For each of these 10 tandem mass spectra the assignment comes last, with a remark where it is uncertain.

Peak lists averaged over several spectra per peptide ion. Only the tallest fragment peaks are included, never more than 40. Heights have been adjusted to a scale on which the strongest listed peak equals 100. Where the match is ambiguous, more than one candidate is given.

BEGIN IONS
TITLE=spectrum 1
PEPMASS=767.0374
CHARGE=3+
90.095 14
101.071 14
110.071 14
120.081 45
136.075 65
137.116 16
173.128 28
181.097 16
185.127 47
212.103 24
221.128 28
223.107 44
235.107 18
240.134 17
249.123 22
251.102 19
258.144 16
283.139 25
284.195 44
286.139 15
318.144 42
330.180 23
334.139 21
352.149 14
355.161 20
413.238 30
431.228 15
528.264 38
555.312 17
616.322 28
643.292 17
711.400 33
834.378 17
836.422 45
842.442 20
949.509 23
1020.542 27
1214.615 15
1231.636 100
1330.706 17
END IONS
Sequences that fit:
1) DGISYTFSIVPN(+0.98)ALGK(+0.98)DDEVR(+0.98) (prob. 0.60)
Assigned peaks: b3 = 286.14; b4-H2O = 355.16; a3 = 258.14; immonium F = 120.08; immonium Y = 136.08

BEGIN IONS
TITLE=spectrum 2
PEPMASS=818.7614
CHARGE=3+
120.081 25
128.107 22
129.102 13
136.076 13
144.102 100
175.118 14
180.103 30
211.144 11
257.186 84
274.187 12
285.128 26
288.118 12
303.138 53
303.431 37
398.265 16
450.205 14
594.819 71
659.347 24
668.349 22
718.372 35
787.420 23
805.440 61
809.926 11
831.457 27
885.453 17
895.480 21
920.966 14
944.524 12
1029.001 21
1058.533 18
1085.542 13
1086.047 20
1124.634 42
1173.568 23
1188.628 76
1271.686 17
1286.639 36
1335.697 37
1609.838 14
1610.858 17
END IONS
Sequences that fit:
1) (+58.01)-LLLSEAC(+57.02)PLILDYHVALDNAR (prob. 0.99)
Formula: C109H176N28O34S | Source protein: Adenylosuccinate synthetase (purA, P0A7D4)
Assigned peaks: y1 = 175.12; y6 = 659.35; y8 = 895.48; y9 = 1058.53; y10 = 1173.57; y11 = 1286.64; y14 = 1609.84; y14 2+ = 805.44; y15 2+ = 885.45; y16 2+ = 920.97; y18 2+ = 1029.00; y19 2+ = 1085.54; b3 = 398.27; a1 = 144.10; a2 = 257.19; int. PL = 211.14; int. SEA = 288.12; immonium Y = 136.08; y19 2+ isotope = 1086.05; y14 isotope = 1610.86

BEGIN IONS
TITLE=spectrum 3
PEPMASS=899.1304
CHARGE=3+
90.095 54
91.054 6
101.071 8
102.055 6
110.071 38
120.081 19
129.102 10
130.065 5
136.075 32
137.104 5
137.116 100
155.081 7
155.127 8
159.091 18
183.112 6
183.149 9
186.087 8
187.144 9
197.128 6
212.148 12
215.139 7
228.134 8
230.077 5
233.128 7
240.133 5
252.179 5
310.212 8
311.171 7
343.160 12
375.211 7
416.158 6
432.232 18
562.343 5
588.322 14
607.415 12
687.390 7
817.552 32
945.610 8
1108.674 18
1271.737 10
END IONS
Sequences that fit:
1) VK(+0.98)N(+0.98)GENALAFYSHYYQPLPLVLR(+0.98) (prob. 0.35)
2) VK(+0.98)NGENALAFYSHYYQ(+0.98)PLPLVLR(+0.98) (prob. 0.10)
3) VK(+0.98)NGEN(+0.98)ALAFYSHYYQPLPLVLR(+0.98) (prob. 0.10)
The peaks do not settle the modification site.
Assigned peaks (best match): immonium Q = 101.07; immonium E = 102.06; immonium H = 110.07; immonium F = 120.08; immonium Y = 136.08

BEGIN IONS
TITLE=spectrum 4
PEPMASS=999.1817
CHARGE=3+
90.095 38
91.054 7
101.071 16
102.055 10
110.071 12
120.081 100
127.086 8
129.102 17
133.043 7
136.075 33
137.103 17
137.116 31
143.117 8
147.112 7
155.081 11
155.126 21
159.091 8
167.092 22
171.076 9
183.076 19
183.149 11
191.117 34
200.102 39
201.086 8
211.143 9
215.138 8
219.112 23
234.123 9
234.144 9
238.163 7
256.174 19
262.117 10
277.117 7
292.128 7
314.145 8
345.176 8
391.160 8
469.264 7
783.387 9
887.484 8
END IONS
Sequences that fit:
1) AQASTHGIGKFADVAC(+57.02)AGPLLAAELDALGK(+43.01) (prob. 0.50)
2) AQASTHGIGK(+43.01)FADVAC(+57.02)AGPLLAAELDALGK (prob. 0.05)
The peaks do not settle the modification site.
Assigned peaks (best match): b2 = 200.10; b2-NH3 = 183.08; immonium Q = 101.07; immonium E = 102.06; immonium H = 110.07; immonium F = 120.08; immonium C(cam) = 133.04

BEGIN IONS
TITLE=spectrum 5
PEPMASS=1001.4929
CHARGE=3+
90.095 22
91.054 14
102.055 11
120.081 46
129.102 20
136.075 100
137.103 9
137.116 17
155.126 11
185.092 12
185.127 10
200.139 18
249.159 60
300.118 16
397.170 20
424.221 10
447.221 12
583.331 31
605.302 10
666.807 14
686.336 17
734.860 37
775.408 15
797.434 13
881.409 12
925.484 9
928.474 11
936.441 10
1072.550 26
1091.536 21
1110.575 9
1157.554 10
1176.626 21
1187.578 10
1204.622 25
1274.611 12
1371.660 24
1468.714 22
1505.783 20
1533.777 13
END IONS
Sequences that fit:
1) KAEQWAT(+42.01)GLKYDANNIYLAANYGETR (prob. 0.60)
Assigned peaks: y8 = 881.41; y10 = 1157.55; b2 = 200.14; y7-NH3 2+ = 397.17; immonium E = 102.06; immonium Y = 136.08

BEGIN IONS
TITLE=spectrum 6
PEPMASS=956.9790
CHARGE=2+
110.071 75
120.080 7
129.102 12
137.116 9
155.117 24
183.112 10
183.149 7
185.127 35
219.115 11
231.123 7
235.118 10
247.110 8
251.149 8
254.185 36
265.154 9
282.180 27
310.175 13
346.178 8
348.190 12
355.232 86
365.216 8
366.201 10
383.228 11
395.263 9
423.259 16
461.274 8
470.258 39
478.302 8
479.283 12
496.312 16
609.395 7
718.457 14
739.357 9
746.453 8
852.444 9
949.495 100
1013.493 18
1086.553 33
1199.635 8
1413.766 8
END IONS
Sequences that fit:
1) (+58.01)-MVVTLIHPIAM(+15.99)DDGLR(+58.01) (prob. 0.55)
Assigned peaks: b7 = 852.44; b8 = 949.50; int. PIA = 282.18; immonium H = 110.07

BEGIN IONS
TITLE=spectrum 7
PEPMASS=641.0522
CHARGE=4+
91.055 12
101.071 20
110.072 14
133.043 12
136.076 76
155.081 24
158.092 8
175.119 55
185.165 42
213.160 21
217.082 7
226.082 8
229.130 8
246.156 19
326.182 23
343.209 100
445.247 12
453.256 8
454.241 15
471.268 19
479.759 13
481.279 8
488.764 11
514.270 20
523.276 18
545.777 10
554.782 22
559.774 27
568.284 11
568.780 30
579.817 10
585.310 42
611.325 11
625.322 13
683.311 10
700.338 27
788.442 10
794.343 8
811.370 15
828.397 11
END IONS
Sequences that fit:
1) LVAM(+57.02)GGIGH(+57.02)TSCLYTDQDNQPAR (prob. 0.40)
2) LVAMGGIGH(+57.02)TSCLYTD(+57.02)QDNQPAR (prob. 0.20)
3) LVAM(+57.02)GGIGHTSCLYTD(+57.02)QDNQPAR (prob. 0.15)
4) (+57.02)-LVAM(+57.02)GGIGHTSCLYTDQDNQPAR (prob. 0.10)
The peaks do not settle the modification site.
Source protein: Bifunctional aldehyde-alcohol dehydrogenase AdhE (adhE, P0A9Q7)
Assigned peaks (best match): y1 = 175.12; y2 = 246.16; y3 = 343.21; y4 = 471.27; y5 = 585.31; y6 = 700.34; y7 = 828.40; b2 = 213.16; y1-NH3 = 158.09; y2-NH3 = 229.13; y3-NH3 = 326.18; y4-H2O = 453.26; y6-NH3 = 683.31; y7-NH3 = 811.37; a2 = 185.17; int. TD = 217.08; immonium Q = 101.07; immonium H = 110.07; immonium Y = 136.08

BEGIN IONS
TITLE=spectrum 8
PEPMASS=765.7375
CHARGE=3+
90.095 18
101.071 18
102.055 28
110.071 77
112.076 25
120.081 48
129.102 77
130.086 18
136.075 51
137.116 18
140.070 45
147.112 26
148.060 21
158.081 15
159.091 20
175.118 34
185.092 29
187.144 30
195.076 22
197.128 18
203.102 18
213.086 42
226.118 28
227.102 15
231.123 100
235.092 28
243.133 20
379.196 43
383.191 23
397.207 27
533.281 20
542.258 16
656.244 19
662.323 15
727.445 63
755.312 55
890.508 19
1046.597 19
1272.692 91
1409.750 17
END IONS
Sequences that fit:
1) ETLEDAVKHPEK(+27.99)YPQLTIR (prob. 0.90)
Formula: C102H163N27O33 | Source protein: Autonomous glycyl radical cofactor (grcA, P68066)
Assigned peaks: y1 = 175.12; y6 = 727.45; y7 = 890.51; y8 = 1046.60; y10 = 1272.69; y11 = 1409.75; b2-H2O = 213.09; a1 = 102.06; a2 = 203.10; int. PEK(+27.99) = 383.19; immonium Q = 101.07; immonium H = 110.07; immonium Y = 136.08

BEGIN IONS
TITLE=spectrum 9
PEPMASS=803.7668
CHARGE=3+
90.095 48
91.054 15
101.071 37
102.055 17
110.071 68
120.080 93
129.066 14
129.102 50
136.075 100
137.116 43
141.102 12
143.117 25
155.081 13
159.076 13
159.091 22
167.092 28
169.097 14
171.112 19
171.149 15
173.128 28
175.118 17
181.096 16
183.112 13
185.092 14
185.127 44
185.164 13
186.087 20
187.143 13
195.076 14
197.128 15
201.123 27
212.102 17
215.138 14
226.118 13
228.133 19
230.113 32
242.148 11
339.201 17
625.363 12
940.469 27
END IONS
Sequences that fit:
1) VVINKDTTTIIDGVGEEAAIQGR(+10.01) (prob. 0.60)
Assigned peaks: y1 = 185.13; y2 = 242.15; y6 = 625.36; y9 = 940.47; a2 = 171.15; immonium Q = 101.07; immonium E = 102.06

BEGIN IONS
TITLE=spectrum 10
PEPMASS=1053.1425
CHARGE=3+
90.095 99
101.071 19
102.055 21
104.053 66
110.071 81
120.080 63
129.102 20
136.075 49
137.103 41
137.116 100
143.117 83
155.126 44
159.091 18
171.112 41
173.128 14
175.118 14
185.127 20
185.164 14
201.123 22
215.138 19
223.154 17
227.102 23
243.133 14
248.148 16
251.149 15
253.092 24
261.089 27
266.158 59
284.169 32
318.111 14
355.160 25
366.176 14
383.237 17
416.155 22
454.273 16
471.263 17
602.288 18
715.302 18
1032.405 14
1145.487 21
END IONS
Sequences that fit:
1) GIMEGEYDHLPEQAFYM(+43.01)VGSIEEAVEK(+43.01) (prob. 0.60)
Assigned peaks: b2 = 171.11; b9 = 1032.41; b10 = 1145.49; y4-H2O = 471.26; a2 = 143.12; int. MEG = 318.11; int. PEQ = 355.16; int. DHL = 366.18; int. YDH = 416.16; immonium Q = 101.07; immonium E = 102.06; immonium M = 104.05; immonium H = 110.07; immonium F = 120.08; immonium Y = 136.08

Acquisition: The sample comes from Escherichia coli. MS2 fragmentation method: HCD.